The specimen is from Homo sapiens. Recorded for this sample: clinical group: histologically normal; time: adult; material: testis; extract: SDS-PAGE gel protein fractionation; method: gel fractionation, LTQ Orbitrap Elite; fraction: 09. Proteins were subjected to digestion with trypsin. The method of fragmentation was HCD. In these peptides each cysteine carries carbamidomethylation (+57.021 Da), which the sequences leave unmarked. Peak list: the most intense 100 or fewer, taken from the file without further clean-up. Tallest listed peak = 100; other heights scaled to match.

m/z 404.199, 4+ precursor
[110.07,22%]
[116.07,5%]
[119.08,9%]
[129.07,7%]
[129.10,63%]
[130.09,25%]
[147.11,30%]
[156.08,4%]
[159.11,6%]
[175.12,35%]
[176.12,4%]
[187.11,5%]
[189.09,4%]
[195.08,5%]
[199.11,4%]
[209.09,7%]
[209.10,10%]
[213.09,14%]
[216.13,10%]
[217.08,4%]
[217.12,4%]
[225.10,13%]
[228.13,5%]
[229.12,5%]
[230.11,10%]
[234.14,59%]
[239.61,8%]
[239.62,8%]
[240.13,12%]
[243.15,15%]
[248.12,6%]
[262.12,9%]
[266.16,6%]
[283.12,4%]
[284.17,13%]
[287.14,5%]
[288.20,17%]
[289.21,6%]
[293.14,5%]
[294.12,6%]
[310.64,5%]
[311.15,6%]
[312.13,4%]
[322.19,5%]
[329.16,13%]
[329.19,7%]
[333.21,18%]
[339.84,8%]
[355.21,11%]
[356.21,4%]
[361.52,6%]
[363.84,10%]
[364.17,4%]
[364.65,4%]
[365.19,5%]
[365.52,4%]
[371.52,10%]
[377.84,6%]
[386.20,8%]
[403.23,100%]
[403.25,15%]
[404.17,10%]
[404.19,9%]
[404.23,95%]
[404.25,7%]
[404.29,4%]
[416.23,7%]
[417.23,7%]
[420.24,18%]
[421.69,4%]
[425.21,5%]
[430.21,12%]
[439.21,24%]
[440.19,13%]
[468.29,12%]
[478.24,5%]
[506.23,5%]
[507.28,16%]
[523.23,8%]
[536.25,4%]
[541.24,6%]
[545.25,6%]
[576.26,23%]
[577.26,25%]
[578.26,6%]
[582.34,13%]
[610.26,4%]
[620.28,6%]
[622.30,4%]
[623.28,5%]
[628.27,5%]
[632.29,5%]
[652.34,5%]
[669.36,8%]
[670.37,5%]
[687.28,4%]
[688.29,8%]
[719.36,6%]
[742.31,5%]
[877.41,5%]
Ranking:
- EKEHNKEPDSSVSK | 99%
Explained intensity: 30%; Backbone bonds with an ion: 7 of 13; Source protein: Splicing regulatory glutamine/lysine-rich protein 1 (SREK1, Q8WXA9); Residues: 460-473; Organism: Homo sapiens
Explained peaks:
m/z 129.10: y1-H2O
m/z 234.14: y2
m/z 147.11: y1
m/z 130.09: y1-NH3
m/z 439.21: b7-H2O 2+
m/z 110.07: imm(H)
m/z 333.21: y3
m/z 420.24: y4
m/z 507.28: y5
m/z 240.13: b2-H2O
m/z 216.13: y2-H2O
m/z 620.28: b5-H2O
m/z 545.25: b9-H2O 2+
m/z 719.36: y7
m/z 877.41: b7-H2O
m/z 310.64: b5-H2O 2+
m/z 506.23: b4-H2O
m/z 632.29: b11-H2O 2+
m/z 217.12: y2-NH3
m/z 622.30: y6